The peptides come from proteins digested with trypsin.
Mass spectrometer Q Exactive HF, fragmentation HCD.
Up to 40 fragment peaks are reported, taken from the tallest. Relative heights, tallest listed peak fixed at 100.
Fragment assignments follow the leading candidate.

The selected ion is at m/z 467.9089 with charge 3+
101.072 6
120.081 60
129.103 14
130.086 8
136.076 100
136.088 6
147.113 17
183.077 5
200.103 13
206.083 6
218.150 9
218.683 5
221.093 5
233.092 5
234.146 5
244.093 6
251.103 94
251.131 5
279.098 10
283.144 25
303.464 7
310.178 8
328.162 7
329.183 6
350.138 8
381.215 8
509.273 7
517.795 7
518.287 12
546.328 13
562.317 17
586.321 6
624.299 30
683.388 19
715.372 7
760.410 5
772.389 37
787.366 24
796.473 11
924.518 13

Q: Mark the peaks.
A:
- y_1 +K, 147.113
- y_2 +A, 218.150
- y_5 +SIQ, 546.328
- y_6 +H, 683.388
- y_7 +L, 796.473
- y_8 +Q, 924.518
- y_10^2+ +AQ, 562.317
- b_2 +DY, 279.098
- b_3 +A, 350.138
- y_1-H2O, 129.103
- y_1-NH3, 130.086
- y_3-NH3, 329.183
- y_9-H2O^2+, 517.795
- y_9-NH3^2+, 518.287
- a_2, 251.103
- internal-AQ, 200.103
- internal-AQQ, 328.162
- immonium Q, 101.072
- immonium Y, 136.076

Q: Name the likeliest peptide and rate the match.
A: DYAQQLHSIQAK
Posterior probability: 0.99
Likely also present: FYDQFSK, 2+, precursor 467.72. Ions: y_2 234.146, y_3 381.215, y_4 509.273, y_5 624.299, y_6 787.366